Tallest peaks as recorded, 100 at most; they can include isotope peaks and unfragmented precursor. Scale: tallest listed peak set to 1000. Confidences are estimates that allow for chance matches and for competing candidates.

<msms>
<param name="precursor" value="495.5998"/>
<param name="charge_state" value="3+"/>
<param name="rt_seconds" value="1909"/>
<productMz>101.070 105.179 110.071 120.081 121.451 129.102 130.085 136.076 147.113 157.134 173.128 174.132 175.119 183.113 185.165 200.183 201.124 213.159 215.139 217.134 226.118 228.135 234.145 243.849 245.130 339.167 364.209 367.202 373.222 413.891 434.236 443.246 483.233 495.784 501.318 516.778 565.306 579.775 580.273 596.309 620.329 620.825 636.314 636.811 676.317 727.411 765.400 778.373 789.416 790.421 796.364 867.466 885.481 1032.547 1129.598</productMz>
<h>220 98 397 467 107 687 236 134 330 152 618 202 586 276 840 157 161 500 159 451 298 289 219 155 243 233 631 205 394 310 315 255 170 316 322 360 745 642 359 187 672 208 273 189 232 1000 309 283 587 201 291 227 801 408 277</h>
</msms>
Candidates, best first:
1) LNQPFGTPEKPTR, secure, 99%
PTMs: none
Chemical formula: C66H105N19O20
Monoisotopic mass: 1483.7783 Da
Precursor error: -0.5 ppm
Intensity explained: 48%
Taxon: Toxoplasma gondii
Precursor neutral mass: 1483.778 Da
Assignments:
101.07	immonium Q
120.08	immonium F
175.12	y1+
217.13	int. PF-CO
226.12	int. QP
228.14	b2+
245.13	int. PF
339.17	b3-NH3+
364.21	y6++
373.22	y3+
434.24	y8-H2O++
443.25	y8++
501.32	y4+
516.78	y9++
565.31	y10++
596.31	b11-H2O++
620.33	y11-H2O++
727.41	y6+
867.47	y8-H2O+
885.48	y8+
1032.55	y9+
1129.60	y10+

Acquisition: organism=Toxoplasma gondii ME49. Experimental condition: strain: ME49; extract: in-gel tryptic digest. Cleavage enzyme: trypsin. Which instrument? Orbitrap Eclipse.